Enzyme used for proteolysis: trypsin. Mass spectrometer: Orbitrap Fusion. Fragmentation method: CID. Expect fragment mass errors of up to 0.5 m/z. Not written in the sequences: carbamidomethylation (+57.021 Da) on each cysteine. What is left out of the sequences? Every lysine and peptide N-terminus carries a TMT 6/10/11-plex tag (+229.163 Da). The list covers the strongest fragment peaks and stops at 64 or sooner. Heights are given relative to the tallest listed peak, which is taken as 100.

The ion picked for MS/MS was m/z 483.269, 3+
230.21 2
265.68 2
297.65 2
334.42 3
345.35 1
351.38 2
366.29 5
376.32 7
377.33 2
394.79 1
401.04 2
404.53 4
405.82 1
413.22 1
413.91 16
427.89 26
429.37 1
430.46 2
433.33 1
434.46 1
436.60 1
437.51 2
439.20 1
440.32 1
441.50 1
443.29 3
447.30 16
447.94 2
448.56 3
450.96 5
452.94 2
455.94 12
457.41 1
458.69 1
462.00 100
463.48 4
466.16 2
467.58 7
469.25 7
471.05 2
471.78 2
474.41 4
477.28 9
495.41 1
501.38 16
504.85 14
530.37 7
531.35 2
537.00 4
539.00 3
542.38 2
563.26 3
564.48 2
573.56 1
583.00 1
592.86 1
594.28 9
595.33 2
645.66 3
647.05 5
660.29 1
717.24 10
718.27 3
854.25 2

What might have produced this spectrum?
WFPGHM[Oxidation]AK - 99%

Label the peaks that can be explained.
  297.65 y3 2+
  366.29 y4 2+
  376.32 y1
  377.33 y1 M+1
  427.89 b5 2+
  443.29 y6 2+
  447.30 y2
  477.28 parent-H2O 3+
  501.38 b6 2+
  563.26 b2
  594.28 y3
  595.33 y3 M+1
  717.24 b4
  718.27 b4 M+1